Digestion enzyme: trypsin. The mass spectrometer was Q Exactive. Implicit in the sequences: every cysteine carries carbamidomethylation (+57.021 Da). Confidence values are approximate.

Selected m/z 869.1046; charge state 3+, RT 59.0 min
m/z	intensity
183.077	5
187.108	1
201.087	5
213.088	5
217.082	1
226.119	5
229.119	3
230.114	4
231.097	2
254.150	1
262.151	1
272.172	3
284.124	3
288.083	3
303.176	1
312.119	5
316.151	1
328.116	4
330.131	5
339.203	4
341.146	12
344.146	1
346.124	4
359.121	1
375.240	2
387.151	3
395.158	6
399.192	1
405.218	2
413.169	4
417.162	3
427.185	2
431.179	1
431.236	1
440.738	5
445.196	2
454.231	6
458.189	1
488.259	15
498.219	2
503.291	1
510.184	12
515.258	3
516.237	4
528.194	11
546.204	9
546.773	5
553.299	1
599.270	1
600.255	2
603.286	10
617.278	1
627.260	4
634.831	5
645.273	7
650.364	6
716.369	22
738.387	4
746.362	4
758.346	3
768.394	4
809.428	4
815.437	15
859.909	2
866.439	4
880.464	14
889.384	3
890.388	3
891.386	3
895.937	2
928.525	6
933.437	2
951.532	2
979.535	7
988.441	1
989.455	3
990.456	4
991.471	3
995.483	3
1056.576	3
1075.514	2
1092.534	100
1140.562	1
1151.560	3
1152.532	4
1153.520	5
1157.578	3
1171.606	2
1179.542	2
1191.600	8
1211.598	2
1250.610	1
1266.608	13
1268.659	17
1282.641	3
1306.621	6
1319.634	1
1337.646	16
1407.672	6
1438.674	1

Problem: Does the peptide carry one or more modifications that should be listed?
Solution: No, none to report.

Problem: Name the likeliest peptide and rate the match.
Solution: RPIQGADAAVGDDAPDQLVLDGQQR
Assignment confidence: almost certain, 99%

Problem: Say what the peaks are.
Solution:
- 284.124: internal DAP
- 288.083: internal GDD
- 303.176: y2
- 339.203: internal PIQ
- 341.146: internal PDQ
- 359.121: internal GDDA
- 387.151: internal VGDD
- 405.218: b8++
- 431.236: y3
- 440.738: b9++
- 454.231: internal PDQL
- 488.259: y4
- 553.299: internal PDQLV
- 603.286: y5
- 634.831: y11++
- 716.369: y6
- 738.387: b7
- 809.428: b8
- 815.437: y7
- 880.464: b9
- 895.937: b18++
- 928.525: y8
- 951.532: a10
- 979.535: b10
- 1056.576: y9
- 1171.606: y10
- 1266.608: b13
- 1268.659: y11
- 1319.634: b14-H2O
- 1337.646: b14

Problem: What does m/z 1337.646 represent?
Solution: The ion b14 accounts for m/z 1337.646: the first 14 residues (RPIQGADAAVGDDA), charge 1+.

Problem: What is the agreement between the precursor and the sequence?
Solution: The expected m/z is 869.1037, making the error +1.1 ppm.

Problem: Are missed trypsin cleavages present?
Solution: Missed cleavages: none.

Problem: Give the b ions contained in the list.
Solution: b7, b8, b9, b10, b13, b14 and b18.